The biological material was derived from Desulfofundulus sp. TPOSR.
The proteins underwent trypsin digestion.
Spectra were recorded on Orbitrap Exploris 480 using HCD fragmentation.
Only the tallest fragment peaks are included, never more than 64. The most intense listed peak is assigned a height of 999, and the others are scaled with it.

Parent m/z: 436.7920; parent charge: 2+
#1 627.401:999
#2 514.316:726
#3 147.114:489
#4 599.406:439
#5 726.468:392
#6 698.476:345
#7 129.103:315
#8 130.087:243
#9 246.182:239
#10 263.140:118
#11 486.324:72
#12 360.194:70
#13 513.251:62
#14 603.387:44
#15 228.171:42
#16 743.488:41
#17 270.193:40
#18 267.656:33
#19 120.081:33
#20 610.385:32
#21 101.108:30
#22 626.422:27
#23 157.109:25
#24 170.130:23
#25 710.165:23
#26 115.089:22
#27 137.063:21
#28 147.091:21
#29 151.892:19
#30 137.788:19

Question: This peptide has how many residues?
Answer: Length: 7 residues.

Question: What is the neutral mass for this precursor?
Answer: Multiplying (m/z − 1.00728) by 2 gives a neutral mass of 871.569 Da.

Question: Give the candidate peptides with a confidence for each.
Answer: RLPFIVK (confidence 95%)

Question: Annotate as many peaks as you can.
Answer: 147.114 -> y1, 246.182 -> y2, 603.387 -> y5, 270.193 -> b2, 514.316 -> b4, 627.401 -> b5, 726.468 -> b6, 129.103 -> y1-H2O, 130.087 -> y1-NH3, 228.171 -> y2-H2O, 486.324 -> a4, 599.406 -> a5, 698.476 -> a6, 101.108 -> imm K, 120.081 -> imm F

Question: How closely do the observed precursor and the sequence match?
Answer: Error in ppm: +5.8 (calculated m/z 436.7895).

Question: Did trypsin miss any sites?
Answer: Missed cleavages: 1; C-terminal to R1.

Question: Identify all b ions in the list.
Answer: b2, b4, b5 and b6.